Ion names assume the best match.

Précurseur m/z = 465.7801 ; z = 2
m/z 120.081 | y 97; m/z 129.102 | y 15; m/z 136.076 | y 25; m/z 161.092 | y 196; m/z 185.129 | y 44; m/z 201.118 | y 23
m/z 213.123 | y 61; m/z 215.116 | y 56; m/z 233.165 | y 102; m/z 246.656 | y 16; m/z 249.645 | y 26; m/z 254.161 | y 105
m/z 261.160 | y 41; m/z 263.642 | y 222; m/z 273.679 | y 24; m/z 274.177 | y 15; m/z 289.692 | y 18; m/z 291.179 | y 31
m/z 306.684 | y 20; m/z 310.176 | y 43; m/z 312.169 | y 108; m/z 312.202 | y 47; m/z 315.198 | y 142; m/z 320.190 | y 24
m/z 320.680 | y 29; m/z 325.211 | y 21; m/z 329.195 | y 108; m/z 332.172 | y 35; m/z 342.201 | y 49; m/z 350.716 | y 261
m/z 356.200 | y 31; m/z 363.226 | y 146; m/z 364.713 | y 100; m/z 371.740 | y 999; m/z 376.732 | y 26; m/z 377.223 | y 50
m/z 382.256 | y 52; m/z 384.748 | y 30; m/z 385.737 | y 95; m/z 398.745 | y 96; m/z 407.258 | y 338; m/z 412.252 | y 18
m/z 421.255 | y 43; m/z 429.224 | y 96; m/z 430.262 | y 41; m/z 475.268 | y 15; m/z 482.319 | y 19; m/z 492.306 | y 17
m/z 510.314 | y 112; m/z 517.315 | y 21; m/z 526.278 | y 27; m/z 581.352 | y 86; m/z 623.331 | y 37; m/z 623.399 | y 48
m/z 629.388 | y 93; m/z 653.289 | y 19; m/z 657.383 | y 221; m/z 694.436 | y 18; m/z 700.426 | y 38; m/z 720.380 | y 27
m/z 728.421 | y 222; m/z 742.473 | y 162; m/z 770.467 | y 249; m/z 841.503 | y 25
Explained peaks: 161.092 is y2 | 274.177 is y3 | 254.161 is b2 | 382.256 is b3 | 510.314 is b4 | 657.383 is b5 | 329.195 is b5 2+ | 770.467 is b6 | 385.737 is b6 2+ | 841.503 is b7 | 421.255 is b7 2+ | 492.306 is b4-H2O | 246.656 is b4-H2O 2+ | 320.190 is b5-H2O 2+ | 320.680 is b5-NH3 2+ | 376.732 is b6-H2O 2+ | 377.223 is b6-NH3 2+ | 412.252 is b7-H2O 2+ | 482.319 is a4 | 629.388 is a5 | 742.473 is a6 | 517.315 is KQFI internal | 120.081 is imm. F
ID: RPKQFIAA, probability 0.99
Monoisotopic mass: 929.5447 Da | Precursor error: +1.0 ppm | Cleavages seen: 6 of 7 | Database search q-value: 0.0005 | Source protein: Palladin (PALLD, Q8WX93) | Taxon: Homo sapiens | Order taken from the database: R1-P2

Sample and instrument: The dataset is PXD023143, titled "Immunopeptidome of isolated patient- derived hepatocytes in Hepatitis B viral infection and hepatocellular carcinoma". Organism(s): Homo sapiens. The sample: extract: HLA-I bound peptides (immunoprecipitation). Take into account that no protease digestion was applied to these peptides. MS instrument: Orbitrap Fusion Lumos | fragmentation: HCD.